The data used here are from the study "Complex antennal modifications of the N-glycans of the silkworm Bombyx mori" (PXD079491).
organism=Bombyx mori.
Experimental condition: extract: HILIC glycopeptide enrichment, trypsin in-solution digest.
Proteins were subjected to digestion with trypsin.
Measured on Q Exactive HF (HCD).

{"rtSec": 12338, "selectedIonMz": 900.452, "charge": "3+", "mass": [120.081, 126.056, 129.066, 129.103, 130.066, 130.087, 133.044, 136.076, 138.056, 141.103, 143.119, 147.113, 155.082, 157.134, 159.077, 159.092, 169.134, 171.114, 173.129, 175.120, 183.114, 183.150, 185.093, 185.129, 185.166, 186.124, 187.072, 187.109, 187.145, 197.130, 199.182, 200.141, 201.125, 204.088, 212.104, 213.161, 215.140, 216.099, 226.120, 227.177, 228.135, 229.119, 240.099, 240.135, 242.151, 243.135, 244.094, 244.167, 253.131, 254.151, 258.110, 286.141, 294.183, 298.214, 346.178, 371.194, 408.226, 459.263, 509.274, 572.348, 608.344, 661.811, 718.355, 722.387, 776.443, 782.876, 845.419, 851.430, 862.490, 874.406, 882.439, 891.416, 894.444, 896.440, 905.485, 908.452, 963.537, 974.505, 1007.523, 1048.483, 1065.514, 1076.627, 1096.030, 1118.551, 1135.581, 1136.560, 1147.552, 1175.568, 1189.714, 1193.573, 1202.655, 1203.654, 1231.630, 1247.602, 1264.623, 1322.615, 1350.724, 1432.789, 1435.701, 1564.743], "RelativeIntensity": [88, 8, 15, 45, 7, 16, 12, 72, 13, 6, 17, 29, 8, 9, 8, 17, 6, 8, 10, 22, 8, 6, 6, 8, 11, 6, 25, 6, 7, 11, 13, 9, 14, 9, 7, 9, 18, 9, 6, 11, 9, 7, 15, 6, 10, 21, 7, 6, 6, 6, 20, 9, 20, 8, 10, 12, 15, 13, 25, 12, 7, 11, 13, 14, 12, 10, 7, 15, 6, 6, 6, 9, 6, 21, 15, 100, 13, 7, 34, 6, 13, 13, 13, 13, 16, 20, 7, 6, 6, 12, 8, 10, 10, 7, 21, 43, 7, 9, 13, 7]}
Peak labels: {"147.113": "y(1) +K", "294.183": "y(2) +F", "408.226": "y(3) +N", "509.274": "y(4) +T", "608.344": "y(5) +V", "722.387": "y(6) +N", "851.430": "y(7) +E", "908.452": "y(8) +G", "1007.523": "y(9) +V", "1135.581": "y(10) +Q", "1264.623": "y(11) +E", "346.178": "b(3) +TPF", "459.263": "b(4) +I", "572.348": "b(5) +L", "776.443": "b(7) +GF", "905.485": "b(8) +E", "1065.514": "b(9) +C(+57.02)", "1136.560": "b(10) +A", "1193.573": "b(11) +G", "1322.615": "b(12) +E", "1435.701": "b(13) +I", "1564.743": "b(14) +E", "129.103": "y(1)-H2O", "130.087": "y(1)-NH3", "1247.602": "y(11)-NH3", "1118.551": "b(10)-H2O", "1175.568": "b(11)-H2O", "171.114": "a(2)", "894.444": "parent-H2O^3", "129.066": "internal-AG", "159.077": "internal-GE-CO", "173.129": "internal-VT-CO", "183.114": "internal-VT-H2O", "187.072": "internal-GE", "199.182": "internal-IL-CO", "200.141": "internal-QV-CO", "201.125": "internal-VT", "215.140": "internal-EI-CO", "216.099": "internal-TN", "227.177": "internal-IL", "228.135": "internal-QV", "240.099": "internal-EQ-H2O", "243.135": "internal-EI", "244.094": "internal-EN", "258.110": "internal-EQ", "286.141": "internal-VGE", "371.194": "internal-IEQ", "120.081": "immonium F", "133.044": "immonium C(cam)"}
Sequence: TPFILGFEC(+57.02)AGEIEQVGENVTNFK, 90% or PTFILGFEC(+57.02)AGEIEQVGENVTNFK, 5%
Monoisotopic mass: 2698.2949 Da | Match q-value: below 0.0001 | From protein: Enoyl reductase (ER) domain-containing protein (100101183, A0A8R2C9J6) | Organism: Bombyx mori | Measured neutral mass: 2698.334 Da | Order not shown by the fragments: T1-F3, G6-F7